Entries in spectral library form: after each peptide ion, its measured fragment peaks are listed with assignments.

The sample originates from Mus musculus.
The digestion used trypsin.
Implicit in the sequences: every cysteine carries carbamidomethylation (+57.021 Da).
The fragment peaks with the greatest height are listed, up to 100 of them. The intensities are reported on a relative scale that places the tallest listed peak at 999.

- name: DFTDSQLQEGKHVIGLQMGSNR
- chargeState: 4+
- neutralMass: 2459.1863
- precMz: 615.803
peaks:
101.071	160 (Q immonium)
102.055	69 (E immonium)
104.053	101 (M immonium)
110.071	113 (H immonium)
120.081	411 (F immonium)
129.066	43
129.102	173
130.065	107
130.086	40
132.080	47
133.043	62
136.076	289
141.101	42
143.118	122 (int. IG-28)
147.112	77
159.091	147
171.076	40
171.113	74 (int. IG)
173.128	85
175.087	105
175.119	175 (y1)
183.112	37
189.086	43
190.085	39
199.107	51
201.123	428
214.154	46 (int. QL-28)
216.097	92 (int. SQ)
217.079	116
227.101	49
229.117	86
231.061	41
235.107	999 (a2)
242.149	42 (int. QL)
263.103	189 (b2)
265.117	36
331.122	42 (int. DSQ)
333.188	119
337.654	48 (y6-18^2)
364.148	36 (b3)
376.193	57 (y3)
390.128	38
414.160	47
432.172	48 (int. TDSQ)
433.216	393 (y4)
434.234	321
457.286	51
472.202	41
486.307	43
539.606	116
545.255	50
562.769	42
564.254	421 (y5)
580.284	39
589.309	37
597.299	312
604.320	49
606.836	47
675.291	61 (y6-17)
688.388	72
692.313	188 (y6)
693.302	47
695.854	54
733.372	71 (y20^3)
738.349	55
745.412	194
757.327	130
760.375	48
760.879	68
763.395	52 (y14^2)
763.880	56
793.858	48
802.373	55
805.398	46 (y7)
808.906	39
809.404	77
818.423	43 (y15-18^2)
818.922	122 (y15-17^2)
819.412	97
819.897	60 (b15-17^2)
827.414	37
827.929	41
828.395	53 (b15^2)
834.488	40
845.391	60 (y8-17)
858.495	67
862.419	251 (y8)
872.359	99
883.968	106 (y16^2)
939.475	42 (y17-17^2)
958.471	39 (y9-17)
962.534	47
969.363	35
975.504	222 (y9)
987.376	166
992.019	41
992.508	39
1074.569	46 (y10)
1088.548	53
1106.518	39
//
How sure: 99%

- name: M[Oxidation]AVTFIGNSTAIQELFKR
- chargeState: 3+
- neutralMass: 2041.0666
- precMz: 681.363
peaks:
101.071	65 (Q immonium)
102.055	50 (E immonium)
110.072	87
120.081	561 (F immonium)
127.087	298
129.102	184
130.032	51
136.076	116
147.113	52
155.081	150 (b2-64)
171.113	69 (int. AV)
172.071	103 (int. GN)
173.129	243
175.119	395 (y1)
183.113	50
183.149	215
186.123	67
191.085	959 (a2)
201.123	161
211.144	273
215.139	62
219.080	999 (b2)
221.128	382 (int. TF-28)
226.118	233
226.155	98
233.165	327 (int. FI-28)
236.139	92
241.093	48 (int. GNS-18)
249.123	447 (int. TF)
254.150	478 (b3-64)
257.159	46
259.103	55 (int. GNS)
261.159	131 (int. FI)
285.156	98 (int. IGN)
290.153	104 (a3)
300.136	52 (b3-18)
303.213	140 (y2)
309.155	47
318.148	959 (b3)
324.228	76
330.181	193 (int. VTF-18)
348.191	66 (int. VTF)
355.197	47 (b4-64)
362.206	67 (int. TFI)
378.144	48
401.186	97 (b4-18)
402.230	63
413.177	49
419.188	52
428.220	54
449.184	59
450.282	237 (y3)
467.281	51 (y7^2)
470.244	48
502.261	67
502.794	44 (y8^2)
527.247	50
548.256	75 (b5-18)
553.316	102 (y9^2)
563.367	229 (y4)
566.267	90 (b5)
581.320	118
596.835	103 (y10^2)
615.349	63 (b6-64)
620.315	137
645.347	46 (y11-17^2)
653.859	69 (y11^2)
654.359	106 (y11^2 M+1)
664.851	58
673.352	45
673.857	60 (y12-17^2)
691.350	162
692.409	306 (y5)
730.399	98 (y13-17^2)
738.912	491 (y13^2)
774.373	52
803.441	99 (y6-17)
803.931	53 (y14-17^2)
812.448	259 (y14^2)
820.467	739 (y6)
838.420	300
845.438	64
853.960	60 (y15-18^2)
854.461	134 (y15-17^2)
862.968	366 (y15^2)
863.472	457 (y15^2 M+1)
912.496	102 (y16^2)
913.001	143 (y16^2 M+1)
933.549	508 (y7)
951.508	229
987.561	65 (y8-17)
1004.587	435 (y8)
1064.586	50
1105.637	379 (y9)
1161.645	178
1192.670	271 (y10)
1306.707	144 (y11)
1346.714	125 (y12-17)
1363.732	559 (y12)
1476.811	118 (y13)
//
How sure: 99%

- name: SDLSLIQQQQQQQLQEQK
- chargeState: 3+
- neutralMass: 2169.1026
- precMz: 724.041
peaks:
101.071	480 (Q immonium)
110.072	91
120.081	73
129.066	141
129.102	317 (y1-18)
130.086	172 (y1-17)
136.076	165
146.092	168
147.113	308 (y1)
157.060	116
173.128	120 (int. LS-28)
175.072	147 (a2)
175.119	190
183.113	81 (int. LS-18)
199.180	78
201.123	308 (int. LS)
203.066	314 (b2)
209.105	80
212.103	88
228.134	129
237.123	411
239.113	176
240.098	503
242.150	268 (int. IQ)
243.109	99
257.124	463 (int. QQ)
257.159	104 (y2-18)
258.144	181 (y2-17)
270.144	70
275.171	270 (y2)
296.195	162 (int. LSL-18)
298.140	106 (b3-18)
314.207	123 (int. LSL)
316.150	343 (b3)
351.128	114
353.181	80
367.166	222
368.155	489
370.209	129 (int. IQQ)
384.212	75
385.173	999 (b4-18)
386.210	324
403.182	316 (b4)
404.216	241 (y3)
453.238	91
470.261	137
471.250	75
479.187	98
480.251	133
481.243	132
488.273	149 (a5)
495.230	109
496.211	206
498.257	559 (b5-18)
513.241	136 (int. QQQQ)
514.260	114 (y4-18)
515.244	223 (y4-17)
516.265	389 (b5)
532.273	417 (y4)
609.299	101
611.345	132 (b6-18)
623.286	77
624.270	166
626.320	116
629.351	167 (b6)
634.325	92 (y10-18^2)
641.295	86
645.356	454 (y5)
660.346	366
675.347	94
684.354	872
689.837	90
698.355	146 (y11-18^2)
707.354	116 (y11^2)
714.871	85
715.370	125
737.358	80
752.334	90
753.872	71
754.376	166
755.396	91 (y6-18)
756.391	213 (y6-17)
762.380	214 (y12-18^2)
773.414	326 (y6)
865.418	106
883.464	131 (y7-18)
884.448	261 (y7-17)
885.463	92 (b8)
892.406	101
901.471	314 (y7)
917.459	125
993.473	106
995.478	77
1012.505	206 (y8-17)
1029.530	226 (y8)
1140.564	142 (y9-17)
1157.585	166 (y9)
1268.627	80 (y10-17)
1285.656	119 (y10)
1413.692	77 (y11)
//
How sure: 99%

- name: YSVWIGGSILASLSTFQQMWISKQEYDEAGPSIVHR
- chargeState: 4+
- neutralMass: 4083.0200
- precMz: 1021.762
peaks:
120.081	177 (F immonium)
129.102	123
136.076	386 (Y immonium)
159.091	742 (W immonium)
175.119	407 (y1)
187.086	97
201.123	144 (int. SI)
223.107	129 (a2)
227.174	87 (int. IL)
233.092	299 (b2-18)
240.133	80
251.102	317 (b2)
258.158	87 (int. VW-28)
269.159	123
272.176	464 (int. WI-28)
286.155	315 (int. VW)
287.171	161
297.155	309
300.169	239 (int. WI)
312.179	170 (y2)
315.167	258 (int. IGGS)
332.160	811 (b3-18)
350.171	271 (b3)
354.710	104 (y6^2)
367.233	90
373.186	239 (int. SVW)
382.243	81
383.223	180 (y7^2)
400.259	194
410.239	192
411.246	312 (y3)
418.230	99
428.252	168
445.246	109
463.243	81
468.261	122
481.275	116
486.270	90 (int. SVWI)
491.231	81
492.256	80
497.271	84
499.285	109
508.254	348 (a4)
532.255	82 (y10-17^2)
536.249	543 (b4)
568.311	118
586.320	125
604.312	101
611.358	86 (y5)
621.337	104 (a5)
631.326	139 (b5-18)
649.334	230 (b5)
673.361	86
681.395	119
708.415	370 (y6)
765.435	669 (y7)
774.410	206
814.901	80 (y14^2)
836.475	345 (y8)
845.448	126
852.475	80
858.418	278 (y15^2)
914.963	148 (y16^2)
945.478	90 (b9-18)
946.497	142
965.514	414 (y9)
1008.002	256 (y17^2)
1033.527	122
1073.522	210 (y18^2)
1080.548	221 (y10)
1129.037	87 (y19-17^2)
1129.557	120
1137.554	150 (y19^2)
1146.565	81
1148.554	168
1193.069	144 (y20-17^2)
1193.556	159
1201.582	164 (y20^2)
1243.609	237 (y11)
1275.118	203 (y21^2)
1275.614	390 (y21^2 M+1)
1325.644	194 (y22^2)
1326.141	361 (y22^2 M+1)
1360.665	112
1369.153	442 (y23^2)
1369.652	999 (y23^2 M+1)
1372.660	159 (y12)
1425.728	257
1426.192	349
1460.700	117 (y25-17^2)
1469.208	423 (y25^2)
1496.224	120 (y26-17^2)
1500.719	146 (y13)
1504.730	387 (y26^2)
1505.226	826 (y26^2 M+1)
1561.275	181 (y27^2)
1561.770	425 (y27^2 M+1)
1715.824	133 (y15)
1718.898	106
1719.342	96
//
How sure: 99%

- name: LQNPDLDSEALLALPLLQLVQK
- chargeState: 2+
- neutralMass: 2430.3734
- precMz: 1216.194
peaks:
120.081	48
126.055	60
129.102	46 (y1-18)
131.118	89
136.076	54
138.055	188
168.065	74
175.120	36
183.148	51 (int. LP-28)
186.075	55
204.086	178
211.144	86 (int. LP)
212.102	87 (int. NP)
213.087	107 (int. PD)
225.123	76 (b2-17)
228.135	33 (int. VQ)
242.149	370 (b2)
243.108	64 (int. QN)
257.161	40 (y2-18)
258.145	95 (y2-17)
274.092	53
275.171	83 (y2)
302.119	45
324.228	61 (int. LPL)
326.170	65 (int. PDL)
327.130	70 (int. NPD)
339.164	38 (b3-17)
341.218	48 (int. QLV)
356.192	148 (b3)
366.141	34
374.241	119 (y3)
423.184	39
438.163	34
440.214	68 (int. NPDL)
441.198	302 (int. PDLD)
452.289	167 (int. PLLQ)
487.322	170 (y4)
508.348	37
516.229	52
528.233	41 (int. PDLDS)
548.344	31
551.247	72 (b5-17)
555.238	131
565.369	219 (int. PLLQL)
568.271	48 (b5)
598.357	65 (y5-17)
615.384	156 (y5)
629.310	42
636.429	41
639.263	60
642.278	39
657.271	58 (int. PDLDSE)
664.324	59 (b6-17)
664.441	184 (int. PLLQLV)
678.456	46
681.353	54 (b6)
710.300	54
728.309	138
728.462	94 (y6)
749.497	87
771.317	30
777.523	34
792.501	44
796.383	71 (b7)
813.416	38
823.380	44
841.394	124
842.371	97
848.561	48
862.577	47
921.587	37
938.602	999 (y8)
939.420	37
954.479	80
955.441	108
961.635	34
1025.515	73
1051.689	427 (y9)
1066.474	43 (b10-17)
1068.511	58
1083.495	78 (b10)
1111.551	38
1122.724	419 (y10)
1139.568	48
1161.530	34
1179.553	29 (b11-17)
1196.581	52 (b11)
1235.807	268 (y11)
1309.678	31
1348.902	139 (y12)
1363.661	33 (b13-17)
1380.677	38
1419.918	136 (y13)
1420.945	100
1548.974	45 (y14)
1549.967	53 (y14 M+1)
1636.001	74 (y15)
1637.015	88 (y15 M+1)
1751.031	76 (y16)
1752.032	92 (y16 M+1)
//
How sure: 99%